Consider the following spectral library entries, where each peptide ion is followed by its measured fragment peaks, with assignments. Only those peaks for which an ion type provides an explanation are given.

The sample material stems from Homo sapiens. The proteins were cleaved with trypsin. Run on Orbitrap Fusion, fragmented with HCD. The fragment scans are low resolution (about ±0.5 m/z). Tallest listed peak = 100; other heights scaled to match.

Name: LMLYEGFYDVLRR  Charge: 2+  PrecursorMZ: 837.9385
136.18 49 Y immonium
175.18 100 y(1)
217.25 56 a(2)
245.19 75 b(2)
330.23 19 a(3)
358.24 51 b(3)
513.42 72 y(8)++
543.43 78 y(4)
544.39 19 y(4) iso1
641.31 21 y(5)-NH3
658.36 20 y(5)
659.46 21 y(10)++
781.58 24 y(12)++
829.06 39 prec-H2O++
1025.55 30 y(8)
1132.53 21 b(9)
1300.60 24 y(10)-NH3
1500.72 20 b(12)
Confidence: confident, 99%

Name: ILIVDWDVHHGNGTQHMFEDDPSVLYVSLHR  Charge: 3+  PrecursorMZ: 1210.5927
175.05 18 y(1)
199.11 23 a(2)
227.17 55 b(2)
340.21 25 b(3)
512.34 18 y(4)
554.28 11 b(5)
611.36 10 y(5)
774.46 14 y(6)
855.45 9 b(7)
887.47 12 y(7)
912.19 31 b(16)++
954.59 14 b(8)
977.65 16 b(17)++
1026.39 18 y(26)+++
1051.20 12 b(18)++
1064.74 12 y(27)+++
1091.71 16 b(9) or y(28)-H2O+++
1097.74 12 y(28)+++
1135.54 26 y(29)+++
1170.61 100 y(10)
1171.62 72 y(10) iso1
1230.82 69 b(21)++
1338.83 20 y(23)++
1388.40 9 y(24)++
1400.75 12 y(12)
1401.70 10 y(12) iso1
1445.88 11 y(25)++
1538.96 8 y(26)++
1539.78 11 b(14)-H2O
1596.32 6 y(27)++
1676.74 6 y(14)
1677.80 7 y(14) iso1
Confidence: confident, 99%